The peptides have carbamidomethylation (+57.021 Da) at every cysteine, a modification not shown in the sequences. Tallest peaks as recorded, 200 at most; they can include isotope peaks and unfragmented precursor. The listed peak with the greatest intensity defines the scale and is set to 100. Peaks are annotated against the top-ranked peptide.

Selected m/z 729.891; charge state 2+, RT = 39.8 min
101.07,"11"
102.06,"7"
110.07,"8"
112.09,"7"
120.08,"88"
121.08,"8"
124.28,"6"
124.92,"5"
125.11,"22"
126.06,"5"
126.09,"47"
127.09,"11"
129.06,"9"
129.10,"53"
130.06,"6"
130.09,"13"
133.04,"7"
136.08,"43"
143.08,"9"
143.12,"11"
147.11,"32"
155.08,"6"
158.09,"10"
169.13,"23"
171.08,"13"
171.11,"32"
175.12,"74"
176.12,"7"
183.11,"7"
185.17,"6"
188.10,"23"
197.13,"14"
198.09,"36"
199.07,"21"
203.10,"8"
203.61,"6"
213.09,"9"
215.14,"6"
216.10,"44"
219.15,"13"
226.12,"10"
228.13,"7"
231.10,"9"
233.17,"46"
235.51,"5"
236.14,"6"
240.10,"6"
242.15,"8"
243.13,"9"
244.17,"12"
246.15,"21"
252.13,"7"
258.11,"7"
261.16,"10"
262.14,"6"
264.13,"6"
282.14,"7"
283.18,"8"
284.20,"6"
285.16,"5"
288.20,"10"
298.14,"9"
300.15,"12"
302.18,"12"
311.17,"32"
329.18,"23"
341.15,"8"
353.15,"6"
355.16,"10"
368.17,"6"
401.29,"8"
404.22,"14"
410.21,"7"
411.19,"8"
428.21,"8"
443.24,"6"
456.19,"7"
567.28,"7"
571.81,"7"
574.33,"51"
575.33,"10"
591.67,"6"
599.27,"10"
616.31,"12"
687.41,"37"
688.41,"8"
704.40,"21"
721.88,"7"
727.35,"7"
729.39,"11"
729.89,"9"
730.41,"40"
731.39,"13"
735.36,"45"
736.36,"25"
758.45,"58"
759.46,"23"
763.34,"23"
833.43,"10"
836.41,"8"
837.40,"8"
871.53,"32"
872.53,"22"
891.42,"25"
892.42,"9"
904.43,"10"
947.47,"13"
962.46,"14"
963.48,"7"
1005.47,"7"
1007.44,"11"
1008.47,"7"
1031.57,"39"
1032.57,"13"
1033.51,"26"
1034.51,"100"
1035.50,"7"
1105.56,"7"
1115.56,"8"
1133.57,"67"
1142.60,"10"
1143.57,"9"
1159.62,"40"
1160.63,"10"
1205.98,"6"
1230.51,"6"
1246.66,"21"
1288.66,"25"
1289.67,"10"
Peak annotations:
y1 +R	175.12
y2 +L	288.20
y5 +GTQ	574.33
y6 +L	687.41
y7 +A	758.45
y8 +L	871.53
y9 +C	1031.57
y10 +Q	1159.62
y11 +E	1288.66
b1 +[Acetyl]-K	171.11
b2 +E	300.15
b3 +Q	428.21
y1-NH3	158.09
y10-NH3	1142.60
y10-NH3++	571.81
b2-H2O	282.14
b3-H2O	410.21
b3-NH3	411.19
a1	143.12
int. ALG	242.15
Imm-Q	101.07
Imm-E	102.06
Imm-R-NH3	112.09
Imm-C(cam)	133.04
y1 isotope	176.12
y5 isotope	575.33
y6 isotope	688.41
y7 isotope	759.46
y8 isotope	872.53
y9 isotope	1032.57
y10 isotope	1160.63
y11 isotope	1289.67
Plausible peptides:
#1 [Acetyl]-KEQCLALGTQLR: 90%
Molecular formula: C61H107N19O20S
Precursor neutral mass: 1457.767 Da

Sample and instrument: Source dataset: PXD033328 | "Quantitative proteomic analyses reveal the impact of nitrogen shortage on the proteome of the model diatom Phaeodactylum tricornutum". Species sampled: Phaeodactylum tricornutum. Recorded for this sample: strain: Pt1 CCMP2561; material: cells; time: 7 days. The proteins had been digested by trypsin. The mass spectrometer used was Q Exactive HF, with HCD as the fragmentation method.